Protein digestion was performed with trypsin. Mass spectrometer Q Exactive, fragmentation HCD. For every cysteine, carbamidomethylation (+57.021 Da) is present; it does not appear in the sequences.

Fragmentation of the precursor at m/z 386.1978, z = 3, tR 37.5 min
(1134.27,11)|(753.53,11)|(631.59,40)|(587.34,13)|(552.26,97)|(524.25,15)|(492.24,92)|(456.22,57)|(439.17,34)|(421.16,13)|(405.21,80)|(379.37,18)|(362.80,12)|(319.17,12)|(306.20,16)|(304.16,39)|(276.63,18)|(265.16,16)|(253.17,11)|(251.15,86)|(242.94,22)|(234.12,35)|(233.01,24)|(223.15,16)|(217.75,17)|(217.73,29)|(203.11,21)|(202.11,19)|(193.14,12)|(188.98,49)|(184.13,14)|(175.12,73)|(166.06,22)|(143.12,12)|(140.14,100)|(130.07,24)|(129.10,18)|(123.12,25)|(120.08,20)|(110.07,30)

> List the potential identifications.
IHWDLSTER
Est. probability: 0.99

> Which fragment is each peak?
imm. H 110.07, y1 175.12, y3++ 203.11, a2 223.15, b2 251.15, b4++ 276.63, y2 304.16, y3 405.21, internal HWD 439.17, y4 492.24, b4 552.26

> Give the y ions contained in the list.
y1, y2, y3 and y4.

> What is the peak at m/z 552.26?
The annotation at m/z 552.26 is b4, which stands for the first 4 residues (IHWD), charge 1+.